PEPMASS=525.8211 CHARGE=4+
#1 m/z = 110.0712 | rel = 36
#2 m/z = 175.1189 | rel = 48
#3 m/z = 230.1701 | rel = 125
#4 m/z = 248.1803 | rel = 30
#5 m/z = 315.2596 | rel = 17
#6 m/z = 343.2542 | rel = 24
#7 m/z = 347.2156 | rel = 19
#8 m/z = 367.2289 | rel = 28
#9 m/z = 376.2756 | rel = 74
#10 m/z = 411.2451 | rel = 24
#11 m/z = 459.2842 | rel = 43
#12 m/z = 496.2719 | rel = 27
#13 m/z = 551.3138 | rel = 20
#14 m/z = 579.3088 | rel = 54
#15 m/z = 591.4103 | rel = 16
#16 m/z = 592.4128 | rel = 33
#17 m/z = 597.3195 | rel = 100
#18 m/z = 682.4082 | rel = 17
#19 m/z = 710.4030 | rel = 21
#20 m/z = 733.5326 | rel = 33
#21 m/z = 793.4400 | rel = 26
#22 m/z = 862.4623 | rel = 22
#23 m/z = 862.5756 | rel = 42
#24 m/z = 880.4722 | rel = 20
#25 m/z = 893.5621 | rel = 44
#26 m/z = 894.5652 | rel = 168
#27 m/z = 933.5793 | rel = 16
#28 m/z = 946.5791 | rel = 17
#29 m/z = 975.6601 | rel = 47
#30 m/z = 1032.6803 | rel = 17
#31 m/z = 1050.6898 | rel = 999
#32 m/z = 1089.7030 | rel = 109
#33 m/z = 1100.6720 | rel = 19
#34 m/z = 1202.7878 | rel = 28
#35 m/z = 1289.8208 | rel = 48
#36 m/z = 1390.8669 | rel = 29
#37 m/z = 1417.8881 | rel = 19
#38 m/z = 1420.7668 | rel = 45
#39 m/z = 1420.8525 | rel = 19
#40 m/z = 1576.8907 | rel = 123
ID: [TMT6plex]-HETLTSLNLEK[TMT6plex]K[TMT6plex]
Confidence in the match: firm
PTMs: a TMT 6/10/11-plex tag on the N-terminus, a TMT 6/10/11-plex tag on K11 and a TMT 6/10/11-plex tag on K12; Molecular formula: C85[13C]12H165N20[15N]3O27; Monoisotopic mass: 2099.2559 Da; Matched intensity: 33%; Backbone bonds with an ion: 11 of 11; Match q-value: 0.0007
Fragment annotation:
#1 m/z = 110.0712 | rel = 36 | assignment = imm H
#2 m/z = 175.1189 | rel = 48 | assignment = n/a
#3 m/z = 230.1701 | rel = 125 | assignment = tag ion
#4 m/z = 248.1803 | rel = 30 | assignment = n/a
#5 m/z = 315.2596 | rel = 17 | assignment = n/a
#6 m/z = 343.2542 | rel = 24 | assignment = n/a
#7 m/z = 347.2156 | rel = 19 | assignment = n/a
#8 m/z = 367.2289 | rel = 28 | assignment = b1
#9 m/z = 376.2756 | rel = 74 | assignment = y1
#10 m/z = 411.2451 | rel = 24 | assignment = n/a
#11 m/z = 459.2842 | rel = 43 | assignment = n/a
#12 m/z = 496.2719 | rel = 27 | assignment = b2
#13 m/z = 551.3138 | rel = 20 | assignment = n/a
#14 m/z = 579.3088 | rel = 54 | assignment = b3-H2O
#15 m/z = 591.4103 | rel = 16 | assignment = n/a
#16 m/z = 592.4128 | rel = 33 | assignment = n/a
#17 m/z = 597.3195 | rel = 100 | assignment = b3
#18 m/z = 682.4082 | rel = 17 | assignment = a4
#19 m/z = 710.4030 | rel = 21 | assignment = b4
#20 m/z = 733.5326 | rel = 33 | assignment = y2
#21 m/z = 793.4400 | rel = 26 | assignment = b5-H2O
#22 m/z = 862.4623 | rel = 22 | assignment = n/a
#23 m/z = 862.5756 | rel = 42 | assignment = y3
#24 m/z = 880.4722 | rel = 20 | assignment = b6-H2O
#25 m/z = 893.5621 | rel = 44 | assignment = n/a
#26 m/z = 894.5652 | rel = 168 | assignment = n/a
#27 m/z = 933.5793 | rel = 16 | assignment = n/a
#28 m/z = 946.5791 | rel = 17 | assignment = n/a
#29 m/z = 975.6601 | rel = 47 | assignment = y4
#30 m/z = 1032.6803 | rel = 17 | assignment = n/a
#31 m/z = 1050.6898 | rel = 999 | assignment = n/a
#32 m/z = 1089.7030 | rel = 109 | assignment = y5
#33 m/z = 1100.6720 | rel = 19 | assignment = n/a
#34 m/z = 1202.7878 | rel = 28 | assignment = y6
#35 m/z = 1289.8208 | rel = 48 | assignment = y7
#36 m/z = 1390.8669 | rel = 29 | assignment = y8
#37 m/z = 1417.8881 | rel = 19 | assignment = n/a
#38 m/z = 1420.7668 | rel = 45 | assignment = n/a
#39 m/z = 1420.8525 | rel = 19 | assignment = n/a
#40 m/z = 1576.8907 | rel = 123 | assignment = n/a

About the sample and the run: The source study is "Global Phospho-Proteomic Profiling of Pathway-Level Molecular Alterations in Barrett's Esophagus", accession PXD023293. Source species: Homo sapiens. Experimental condition: material: esophageal biopsy; multiplexed: Barrett's esophagus, paired adjacent normal and non-Barrett's control biopsies. The digesting enzyme was trypsin. The data come from Q Exactive HF-X. These are deconvoluted peaks, so an ion of higher charge, the precursor included, can appear at its 1+ m/z.